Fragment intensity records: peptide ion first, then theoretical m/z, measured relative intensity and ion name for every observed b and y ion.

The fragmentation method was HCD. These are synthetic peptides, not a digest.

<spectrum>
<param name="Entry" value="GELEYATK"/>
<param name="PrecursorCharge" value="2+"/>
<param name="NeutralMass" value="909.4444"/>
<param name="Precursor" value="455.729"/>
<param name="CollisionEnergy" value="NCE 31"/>
<mz>147.11 187.07 248.16 300.16 319.20 362.70 482.26 611.30 724.39</mz>
<intensity>17 70 52 7 42 5 71 73 100</intensity>
<assignment>"y(1)" "b(2)" "y(2)" "b(3)" "y(3)" "y(6)^2+" "y(4)" "y(5)" "y(6)"</assignment>
</spectrum>

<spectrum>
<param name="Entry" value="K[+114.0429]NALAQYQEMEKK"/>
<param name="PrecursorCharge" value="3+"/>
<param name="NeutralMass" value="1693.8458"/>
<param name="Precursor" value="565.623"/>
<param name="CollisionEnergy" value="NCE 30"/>
<mz>147.11 271.16 275.21 306.68 357.19 370.71 396.70 404.25 428.23 452.24 478.23 516.27 535.29 541.31 542.26 577.78 580.79 612.35 634.32 664.33 669.84 726.86 740.40 792.39 903.47 955.46 1083.51 1154.55 1160.57</mz>
<intensity>24 5 43 17 12 8 12 9 36 8 32 9 44 52 13 32 4 61 26 91 76 56 72 81 14 100 16 20 5</intensity>
<assignment>"y(1)" "b(4)^2+" "y(2)" "b(5)^2+" "b(2)" "b(6)^2+" "y(6)^2+" "y(3)" "b(3)" "b(7)^2+" "y(7)^2+" "b(8)^2+" "y(4)" "b(4)" "y(8)^2+" "y(9)^2+" "b(9)^2+" "b(5)" "y(10)^2+" "y(5)" "y(11)^2+" "y(12)^2+" "b(6)" "y(6)" "b(7)" "y(7)" "y(8)" "y(9)" "b(9)"</assignment>
</spectrum>

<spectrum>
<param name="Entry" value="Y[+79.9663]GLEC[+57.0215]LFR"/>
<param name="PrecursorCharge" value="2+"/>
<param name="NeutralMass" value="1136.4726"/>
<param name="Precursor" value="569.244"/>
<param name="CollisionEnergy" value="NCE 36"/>
<mz>175.12 301.06 322.19 414.14 435.27 543.19 595.30 724.34 837.43 894.45</mz>
<intensity>33 24 40 7 26 2 89 100 21 39</intensity>
<assignment>"y(1)" "b(2)" "y(2)" "b(3)" "y(3)" "b(4)" "y(4)" "y(5)" "y(6)" "y(7)"</assignment>
</spectrum>

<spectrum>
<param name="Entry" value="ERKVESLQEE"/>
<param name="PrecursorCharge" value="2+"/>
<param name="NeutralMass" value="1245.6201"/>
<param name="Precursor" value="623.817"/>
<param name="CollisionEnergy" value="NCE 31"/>
<mz>148.06 277.10 286.15 405.16 414.25 421.74 485.77 513.31 550.29 559.30 642.36 729.39 842.47 970.53 1099.57</mz>
<intensity>40 28 14 34 14 11 62 30 81 40 42 23 100 97 17</intensity>
<assignment>"y(1)" "y(2)" "b(2)" "y(3)" "b(3)" "b(7)^2+" "b(8)^2+" "b(4)" "b(9)^2+" "y(9)^2+" "b(5)" "b(6)" "b(7)" "b(8)" "b(9)"</assignment>
</spectrum>

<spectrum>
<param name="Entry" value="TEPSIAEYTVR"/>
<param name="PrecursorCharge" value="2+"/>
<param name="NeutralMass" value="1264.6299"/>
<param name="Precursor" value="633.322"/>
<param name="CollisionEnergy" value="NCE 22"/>
<mz>231.10 518.28 538.30 667.34 738.38 851.46 938.49 1035.55</mz>
<intensity>10 100 1 2 5 2 2 13</intensity>
<assignment>"b(2)" "y(9)^2+" "y(4)" "y(5)" "y(6)" "y(7)" "y(8)" "y(9)"</assignment>
</spectrum>

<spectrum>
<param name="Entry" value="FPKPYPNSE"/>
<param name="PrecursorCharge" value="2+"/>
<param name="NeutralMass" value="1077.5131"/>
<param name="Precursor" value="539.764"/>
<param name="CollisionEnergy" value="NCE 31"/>
<mz>148.06 235.09 245.13 446.19 466.24 633.34 834.40 844.44 931.47</mz>
<intensity>75 100 28 86 66 84 39 32 56</intensity>
<assignment>"y(1)" "y(2)" "b(2)" "y(4)" "b(8)^2+" "b(5)" "y(7)" "b(7)" "b(8)"</assignment>
</spectrum>

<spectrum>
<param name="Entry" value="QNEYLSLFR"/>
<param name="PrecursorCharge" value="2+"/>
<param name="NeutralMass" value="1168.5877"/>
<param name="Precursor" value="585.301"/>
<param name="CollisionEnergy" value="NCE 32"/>
<mz>175.12 243.11 322.19 372.15 435.27 522.30 535.21 635.39 798.45 927.49 1041.54</mz>
<intensity>17 10 18 7 18 100 1 80 50 37 12</intensity>
<assignment>"y(1)" "b(2)" "y(2)" "b(3)" "y(3)" "y(4)" "b(4)" "y(5)" "y(6)" "y(7)" "y(8)"</assignment>
</spectrum>

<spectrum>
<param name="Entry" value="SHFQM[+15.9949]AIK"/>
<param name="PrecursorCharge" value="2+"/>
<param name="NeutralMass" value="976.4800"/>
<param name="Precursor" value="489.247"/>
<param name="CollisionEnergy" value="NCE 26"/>
<mz>147.11 225.10 260.20 324.13 331.23 359.65 372.17 445.73 478.27 500.23 606.33 647.26 718.30 753.40 831.38</mz>
<intensity>22 100 6 7 3 6 16 36 7 4 13 5 18 83 12</intensity>
<assignment>"y(1)" "b(2)" "y(2)" "b(5)^2+" "y(3)" "b(6)^2+" "b(3)" "y(7)^2+" "y(4)" "b(4)" "y(5)" "b(5)" "b(6)" "y(6)" "b(7)"</assignment>
</spectrum>

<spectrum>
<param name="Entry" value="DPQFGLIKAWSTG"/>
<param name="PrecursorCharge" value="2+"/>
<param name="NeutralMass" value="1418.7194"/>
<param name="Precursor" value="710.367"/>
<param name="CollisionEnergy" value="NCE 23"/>
<mz>177.09 213.09 264.12 341.15 450.20 485.77 488.21 521.24 545.24 578.81 604.33 622.33 649.33 652.85 658.32 672.85 762.41 771.40 875.50 899.50 932.52 970.54 1079.59 1156.61 1207.65 1243.65</mz>
<intensity>54 15 45 57 13 4 73 7 21 18 27 23 55 39 52 28 46 44 18 7 100 18 51 40 8 17</intensity>
<assignment>"y(2)" "b(2)" "y(3)" "b(3)" "y(4)" "b(9)^2+" "b(4)" "y(5)" "b(5)" "b(10)^2+" "y(11)^2+" "b(11)^2+" "y(6)" "y(12)^2+" "b(6)" "b(12)^2+" "y(7)" "b(7)" "y(8)" "b(8)" "y(9)" "b(9)" "y(10)" "b(10)" "y(11)" "b(11)"</assignment>
</spectrum>

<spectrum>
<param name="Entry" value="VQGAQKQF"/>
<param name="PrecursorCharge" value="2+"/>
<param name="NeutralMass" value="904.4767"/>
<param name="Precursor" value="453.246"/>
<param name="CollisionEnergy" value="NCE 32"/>
<mz>166.09 228.13 285.16 294.14 311.17 422.24 550.30 678.36 740.40</mz>
<intensity>54 94 15 22 13 57 16 100 10</intensity>
<assignment>"y(1)" "b(2)" "b(3)" "y(2)" "y(5)^2+" "y(3)" "y(4)" "y(6)" "b(7)"</assignment>
</spectrum>

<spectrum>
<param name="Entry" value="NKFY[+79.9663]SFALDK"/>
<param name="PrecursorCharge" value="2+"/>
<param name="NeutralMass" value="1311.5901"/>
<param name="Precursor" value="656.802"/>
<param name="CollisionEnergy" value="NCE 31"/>
<mz>147.11 243.15 262.14 375.22 390.21 446.26 469.69 535.73 593.33 599.78 633.24 680.36 720.28 867.34 923.39 938.38 1051.46 1070.46 1166.49</mz>
<intensity>36 19 59 25 20 16 1 4 9 45 9 20 4 10 45 21 10 100 12</intensity>
<assignment>"y(1)" "b(2)" "y(2)" "y(3)" "b(3)" "y(4)" "b(7)^2+" "y(8)^2+" "y(5)" "y(9)^2+" "b(4)" "y(6)" "b(5)" "b(6)" "y(7)" "b(7)" "b(8)" "y(8)" "b(9)"</assignment>
</spectrum>

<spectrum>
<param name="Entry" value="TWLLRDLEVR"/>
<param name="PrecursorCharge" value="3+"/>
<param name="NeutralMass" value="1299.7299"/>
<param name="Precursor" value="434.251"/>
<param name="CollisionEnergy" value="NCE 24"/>
<mz>175.12 274.19 288.13 394.22 403.23 450.77 507.31 516.31 600.35</mz>
<intensity>1 7 12 2 1 14 100 1 20</intensity>
<assignment>"y(1)" "y(2)" "b(2)" "y(6)^2+" "y(3)" "y(7)^2+" "y(8)^2+" "y(4)" "y(9)^2+"</assignment>
</spectrum>